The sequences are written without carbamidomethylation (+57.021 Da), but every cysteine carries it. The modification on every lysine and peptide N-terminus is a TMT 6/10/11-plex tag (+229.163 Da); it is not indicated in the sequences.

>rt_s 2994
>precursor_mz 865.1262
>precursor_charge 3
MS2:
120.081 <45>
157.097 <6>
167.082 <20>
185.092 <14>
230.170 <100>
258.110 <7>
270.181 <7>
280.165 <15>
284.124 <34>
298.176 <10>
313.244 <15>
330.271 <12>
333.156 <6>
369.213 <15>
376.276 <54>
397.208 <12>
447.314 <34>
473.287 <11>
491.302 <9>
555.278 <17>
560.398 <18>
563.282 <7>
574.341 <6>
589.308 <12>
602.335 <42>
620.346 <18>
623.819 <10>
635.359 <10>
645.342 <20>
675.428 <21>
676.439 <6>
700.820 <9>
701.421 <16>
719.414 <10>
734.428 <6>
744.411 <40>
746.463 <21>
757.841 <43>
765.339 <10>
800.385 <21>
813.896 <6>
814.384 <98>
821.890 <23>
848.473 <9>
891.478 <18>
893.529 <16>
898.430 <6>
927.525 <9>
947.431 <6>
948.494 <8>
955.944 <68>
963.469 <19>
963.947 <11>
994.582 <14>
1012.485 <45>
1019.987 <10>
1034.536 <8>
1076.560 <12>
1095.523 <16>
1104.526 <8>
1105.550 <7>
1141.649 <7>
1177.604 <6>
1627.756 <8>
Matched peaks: 376.276 y1; 447.314 y2; 560.398 y3; 675.428 y4; 746.463 y5; 893.529 y6; 994.582 y7; 1141.649 y8; 645.342 b5; 744.411 b6; 891.478 b7; 948.494 b8; 1076.560 b9; 1177.604 b10; 333.156 internal FGQ; 120.081 immonium F; 230.170 intact tag
Hits: {"N[Deamidated]GSGVVFGQTSSTFTFADLAK": 0.95}
Mods: deamidation on N1; Intensity explained: 36%; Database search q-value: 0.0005; From protein: E3 SUMO-protein ligase RanBP2 (Ranbp2, A0A8I5YC36); Location: 1808-1828

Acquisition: This sample is of Rattus norvegicus origin. Adenohypophysis lysed in 8 M urea, reduced, alkylated, trypsin digested, TMT labelled, high-pH reverse-phase fractionated, IMAC phosphopeptide enrichment; EASY-nLC 1200 nanoLC coupled to Q Exactive HF-X, DDA, MaxQuant. Experimental condition: material: adenohypophysis; multiplexed conditions: negative control and GnRH (gonadorelin) treated. Digestion protease: trypsin. Ion dissociation was performed by HCD.